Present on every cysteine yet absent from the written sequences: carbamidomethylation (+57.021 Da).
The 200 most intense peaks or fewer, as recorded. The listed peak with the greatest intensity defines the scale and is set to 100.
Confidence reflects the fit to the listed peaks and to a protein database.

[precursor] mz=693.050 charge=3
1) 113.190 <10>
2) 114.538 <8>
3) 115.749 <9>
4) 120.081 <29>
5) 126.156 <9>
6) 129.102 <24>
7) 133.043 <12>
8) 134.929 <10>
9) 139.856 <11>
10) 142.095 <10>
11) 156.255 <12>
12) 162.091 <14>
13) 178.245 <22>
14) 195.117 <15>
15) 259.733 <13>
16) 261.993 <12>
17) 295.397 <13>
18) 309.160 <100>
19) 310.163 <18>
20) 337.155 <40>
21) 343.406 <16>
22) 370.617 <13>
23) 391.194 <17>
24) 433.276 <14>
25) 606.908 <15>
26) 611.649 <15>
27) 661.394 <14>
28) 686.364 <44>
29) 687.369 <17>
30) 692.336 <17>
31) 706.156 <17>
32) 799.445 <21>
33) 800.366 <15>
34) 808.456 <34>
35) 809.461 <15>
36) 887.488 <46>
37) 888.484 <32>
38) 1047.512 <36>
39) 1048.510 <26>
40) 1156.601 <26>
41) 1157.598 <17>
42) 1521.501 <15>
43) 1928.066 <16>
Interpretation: (+26.02)-RLFQDIIDELFVETGKK (confidence 35%); or something else (confidence 65%)
Fragment ions:
| m/z | ion |
|---|---|
| 433.276 | y4 |
| 661.394 | y6 |
| 808.456 | y7 |
| 686.364 | b5 |
| 799.445 | b6 |
| 1156.601 | b9 |
| 129.102 | y1-H2O |
| 120.081 | imm F |
| 687.369 | b5 13C |
| 809.461 | y7 13C |
| 1157.598 | b9 13C |

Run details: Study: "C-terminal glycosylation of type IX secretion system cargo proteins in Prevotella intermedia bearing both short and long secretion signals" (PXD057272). The biological material was derived from Prevotella intermedia ATCC 25611 = DSM 20706. Protease used: trypsin. Recorded on Orbitrap Fusion Lumos.